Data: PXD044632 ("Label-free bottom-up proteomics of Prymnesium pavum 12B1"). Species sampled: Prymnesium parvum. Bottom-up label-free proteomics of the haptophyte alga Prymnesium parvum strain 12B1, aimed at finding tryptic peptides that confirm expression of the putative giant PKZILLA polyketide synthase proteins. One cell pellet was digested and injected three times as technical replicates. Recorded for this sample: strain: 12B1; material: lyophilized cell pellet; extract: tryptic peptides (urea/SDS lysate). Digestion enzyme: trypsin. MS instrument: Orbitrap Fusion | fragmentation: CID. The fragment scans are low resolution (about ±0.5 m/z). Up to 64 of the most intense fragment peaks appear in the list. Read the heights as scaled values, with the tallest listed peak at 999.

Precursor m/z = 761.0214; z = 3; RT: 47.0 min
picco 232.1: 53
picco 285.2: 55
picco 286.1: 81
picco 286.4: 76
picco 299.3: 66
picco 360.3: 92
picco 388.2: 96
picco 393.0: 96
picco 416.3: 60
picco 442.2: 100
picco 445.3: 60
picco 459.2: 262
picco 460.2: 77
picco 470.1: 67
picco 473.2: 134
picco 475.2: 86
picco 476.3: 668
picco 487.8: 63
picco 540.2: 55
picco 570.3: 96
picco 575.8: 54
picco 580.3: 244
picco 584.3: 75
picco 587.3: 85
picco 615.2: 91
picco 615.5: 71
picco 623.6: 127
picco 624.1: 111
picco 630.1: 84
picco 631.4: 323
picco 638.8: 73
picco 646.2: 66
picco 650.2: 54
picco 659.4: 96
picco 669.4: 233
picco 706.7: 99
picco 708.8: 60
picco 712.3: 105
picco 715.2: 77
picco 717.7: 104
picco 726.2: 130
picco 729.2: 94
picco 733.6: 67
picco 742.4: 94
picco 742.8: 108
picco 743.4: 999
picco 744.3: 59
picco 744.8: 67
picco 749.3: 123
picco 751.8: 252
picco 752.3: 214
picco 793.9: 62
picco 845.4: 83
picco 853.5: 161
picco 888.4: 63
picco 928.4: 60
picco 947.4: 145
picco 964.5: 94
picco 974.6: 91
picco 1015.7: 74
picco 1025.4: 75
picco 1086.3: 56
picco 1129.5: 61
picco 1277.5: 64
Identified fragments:
m/z 232.1: y2
m/z 360.3: y3
m/z 388.2: b5
m/z 473.2: y4
m/z 475.2: b6
m/z 580.3: y11 2+
m/z 623.6: y12 2+
m/z 631.4: y6
m/z 659.4: y13 2+
m/z 742.4: y7-NH3
m/z 793.9: y16-H2O 2+
m/z 853.5: y17 2+
m/z 947.4: y19 2+
m/z 964.5: b11
m/z 1025.4: b22 2+
Plausible peptides: {"GASTASTTSSLASGNDNQGTLQGR": "probable, 90%"}
Theoretical neutral mass: 2280.0578 Da
Mass error: -6.8 ppm
Intensity explained: 24%
Bonds covered: 10 of 23
Protein's organism: Prymnesium parvum
Stretches of unproven order: G1-A5, T8-L11, G14-Q18, G19-T20, G23-R24